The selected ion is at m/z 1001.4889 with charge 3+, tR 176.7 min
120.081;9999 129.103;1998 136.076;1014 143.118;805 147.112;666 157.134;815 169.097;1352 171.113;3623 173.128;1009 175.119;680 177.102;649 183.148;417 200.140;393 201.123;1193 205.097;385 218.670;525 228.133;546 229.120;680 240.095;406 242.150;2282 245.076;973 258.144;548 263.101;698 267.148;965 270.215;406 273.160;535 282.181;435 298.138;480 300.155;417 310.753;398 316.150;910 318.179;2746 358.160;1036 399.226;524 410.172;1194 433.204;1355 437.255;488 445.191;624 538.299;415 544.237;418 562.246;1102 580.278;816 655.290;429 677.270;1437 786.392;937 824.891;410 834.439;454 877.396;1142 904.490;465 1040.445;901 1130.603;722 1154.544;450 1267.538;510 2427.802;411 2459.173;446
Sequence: LGFFDISIDELKDELNLYSIDEDGNK
Estimated confidence: 90%
Not ruled out: nothing close
Mods: none | Elemental formula: C134H204N30O48 | Calculated monoisotopic mass: 3001.4444 Da | Mass error: +0.1 ppm | Matched intensity: 70% | Bonds covered: 9 of 25 | Protein match: Pi protein (Replication initiation protein) (pir, B1VJ94) | Protein positions: 189-214 | Species: Proteus mirabilis
Fragment assignments: imm F 120.081 | b2 171.113 | b3 318.179 | y1-18 129.103 | y6 677.270 | y4 433.204 | int. FFD 410.172 | int. IS 201.123 | y8 877.396 | y5 562.246 | int. IDE 358.160 | imm Y 136.076 | int. IS-28 173.128 | int. DE 245.076 | int. DIS 316.150 | y9 1040.445 | b5 580.278 | a2 143.118 | int. FD 263.101 | int. DI 229.120 | y1 147.112 | int. GF-28 177.102 | int. SIDE 445.191 | int. LN 228.133 | int. DIS-18 298.138 | y5-18 544.237 | int. LN-28 200.140 | int. GF 205.097

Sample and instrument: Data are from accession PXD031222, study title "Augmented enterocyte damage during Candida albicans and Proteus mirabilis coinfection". The study's record names Candida albicans and Proteus mirabilis HI4320. Sample conditions: strain: HI4320; medium: KBM cell culture medium; treatment: none (unconditioned medium); time: 5 h. The proteins underwent trypsin digestion. Instrument for these spectra: Q Exactive HF.